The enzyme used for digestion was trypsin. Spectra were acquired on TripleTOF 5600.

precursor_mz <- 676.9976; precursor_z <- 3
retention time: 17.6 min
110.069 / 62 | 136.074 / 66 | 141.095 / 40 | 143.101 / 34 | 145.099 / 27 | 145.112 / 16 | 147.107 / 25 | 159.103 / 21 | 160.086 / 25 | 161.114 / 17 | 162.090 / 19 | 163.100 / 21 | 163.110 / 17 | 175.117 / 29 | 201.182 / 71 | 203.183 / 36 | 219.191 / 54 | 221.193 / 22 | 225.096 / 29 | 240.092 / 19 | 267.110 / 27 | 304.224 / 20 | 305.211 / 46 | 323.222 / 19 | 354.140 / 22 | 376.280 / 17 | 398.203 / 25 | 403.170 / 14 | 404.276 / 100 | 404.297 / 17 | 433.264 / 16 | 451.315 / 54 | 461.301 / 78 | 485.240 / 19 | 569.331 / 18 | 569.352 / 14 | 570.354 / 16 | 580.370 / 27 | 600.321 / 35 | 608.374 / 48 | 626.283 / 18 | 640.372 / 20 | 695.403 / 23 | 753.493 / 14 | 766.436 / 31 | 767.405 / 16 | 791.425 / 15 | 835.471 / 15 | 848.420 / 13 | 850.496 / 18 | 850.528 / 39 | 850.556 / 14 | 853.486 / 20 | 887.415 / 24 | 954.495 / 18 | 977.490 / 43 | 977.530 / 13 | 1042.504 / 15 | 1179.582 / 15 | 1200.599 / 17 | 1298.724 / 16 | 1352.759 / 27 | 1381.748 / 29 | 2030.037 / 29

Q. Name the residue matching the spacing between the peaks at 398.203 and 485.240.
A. A residue mass of 87.032, that of serine (S), matches the observed gap of 87.037.

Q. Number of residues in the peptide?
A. 16 residues.

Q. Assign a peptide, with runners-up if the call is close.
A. [iTRAQ8plex]-VGFSASSGQQYQSHEL
Confidence: high, 99%

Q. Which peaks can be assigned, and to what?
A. y3 (398.20), y4 (485.24), b1 (404.28), b2 (461.30), b3 (608.37), b4 (695.40), b5 (766.44), b6 (853.49), b6-18 (835.47), a1 (376.28), a3 (580.37), int(SHE) (354.14), immonium H (110.07), immonium Y (136.07), whole tag (305.21)

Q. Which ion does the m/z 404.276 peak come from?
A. The ion b1 accounts for m/z 404.276: the first residue (V), charge 1+.

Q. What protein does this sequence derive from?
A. Legume lectin domain-containing protein (Ahy_A09g041438, A0A445BCR7), residues 242 to 257.